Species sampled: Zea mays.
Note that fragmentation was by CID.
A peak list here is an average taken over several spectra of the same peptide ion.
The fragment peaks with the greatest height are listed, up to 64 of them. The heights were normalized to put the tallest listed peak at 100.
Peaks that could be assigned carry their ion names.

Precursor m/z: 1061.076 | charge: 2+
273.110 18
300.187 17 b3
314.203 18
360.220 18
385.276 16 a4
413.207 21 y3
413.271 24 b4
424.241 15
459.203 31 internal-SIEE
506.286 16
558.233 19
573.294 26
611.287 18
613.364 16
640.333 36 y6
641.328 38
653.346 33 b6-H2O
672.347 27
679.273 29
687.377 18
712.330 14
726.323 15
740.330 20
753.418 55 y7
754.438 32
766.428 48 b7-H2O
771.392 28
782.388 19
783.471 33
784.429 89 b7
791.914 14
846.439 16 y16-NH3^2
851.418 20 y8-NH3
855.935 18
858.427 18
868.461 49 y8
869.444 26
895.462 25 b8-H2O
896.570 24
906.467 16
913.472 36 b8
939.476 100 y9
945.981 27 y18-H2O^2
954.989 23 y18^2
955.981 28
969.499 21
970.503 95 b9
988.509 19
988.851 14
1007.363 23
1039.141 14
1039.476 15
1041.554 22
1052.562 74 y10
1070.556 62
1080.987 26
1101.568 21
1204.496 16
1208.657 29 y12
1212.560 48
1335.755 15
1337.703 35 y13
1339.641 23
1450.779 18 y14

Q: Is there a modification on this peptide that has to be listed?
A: Nope.

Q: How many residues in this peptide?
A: The peptide has 20 residues.

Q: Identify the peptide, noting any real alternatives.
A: IVSIEEIEGVLADIGVAHEK
Certainty: near certain, 99%

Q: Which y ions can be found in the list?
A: y3, y6, y7, y8, y9, y10, y12, y13, y14 and y18.

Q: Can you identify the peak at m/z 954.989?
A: At m/z 954.989 the ion is y18^2, which denotes the last 18 residues (SIEEIEGVLADIGVAHEK), charge 2+.